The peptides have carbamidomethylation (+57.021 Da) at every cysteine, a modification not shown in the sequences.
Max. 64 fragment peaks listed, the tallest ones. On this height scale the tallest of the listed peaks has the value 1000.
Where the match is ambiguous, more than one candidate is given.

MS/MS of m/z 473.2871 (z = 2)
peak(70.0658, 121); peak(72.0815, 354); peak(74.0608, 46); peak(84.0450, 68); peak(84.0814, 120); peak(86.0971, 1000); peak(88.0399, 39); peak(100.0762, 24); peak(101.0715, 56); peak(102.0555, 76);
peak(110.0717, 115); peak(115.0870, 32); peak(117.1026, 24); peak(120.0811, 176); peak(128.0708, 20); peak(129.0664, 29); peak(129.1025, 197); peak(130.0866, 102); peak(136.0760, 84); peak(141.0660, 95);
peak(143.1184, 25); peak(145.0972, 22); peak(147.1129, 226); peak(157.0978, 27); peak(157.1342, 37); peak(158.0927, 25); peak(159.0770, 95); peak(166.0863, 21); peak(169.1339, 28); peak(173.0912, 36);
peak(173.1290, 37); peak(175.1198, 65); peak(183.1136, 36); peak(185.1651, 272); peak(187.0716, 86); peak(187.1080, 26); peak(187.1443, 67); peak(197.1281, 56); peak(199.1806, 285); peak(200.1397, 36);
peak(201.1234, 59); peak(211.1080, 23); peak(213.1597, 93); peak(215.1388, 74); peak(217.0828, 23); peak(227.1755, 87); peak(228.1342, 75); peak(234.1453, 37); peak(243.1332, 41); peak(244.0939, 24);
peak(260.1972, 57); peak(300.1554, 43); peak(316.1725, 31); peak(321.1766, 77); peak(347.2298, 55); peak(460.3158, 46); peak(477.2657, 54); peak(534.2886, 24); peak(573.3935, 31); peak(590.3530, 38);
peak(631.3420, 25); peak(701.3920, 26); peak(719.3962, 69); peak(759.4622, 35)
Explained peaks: 72.0815 is imm(V), 84.0450 is imm(E-H2O), 84.0814 is imm(K-NH3), 86.0971 is imm(L/I), 102.0555 is imm(E), 129.1025 is y1-H2O+, 130.0866 is y1-NH3+, 147.1129 is y1+, 157.0978 is int GV, 187.1080 is int VS, 199.1806 is a2+, 215.1388 is int IE-CO, 227.1755 is b2+, 234.1453 is y2+, 243.1332 is int IE, 300.1554 is int ELG, 321.1766 is y3+, 477.2657 is y5+, 590.3530 is y6+, 719.3962 is y7+
Candidate peptides:
1. LIELGVSSK: 99%
PTMs: none; Calculated monoisotopic mass: 944.5542 Da; Precursor error: +5.7 ppm; Bonds covered: 6 of 8; Neutral mass: 944.560 Da; Order taken from the database: G5-V6

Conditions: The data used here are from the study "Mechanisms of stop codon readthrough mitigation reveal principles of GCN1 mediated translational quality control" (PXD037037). The study covers Caenorhabditis elegans and Homo sapiens. Digest: trypsin. Tandem mass spectra were obtained on Q Exactive HF by means of HCD fragmentation.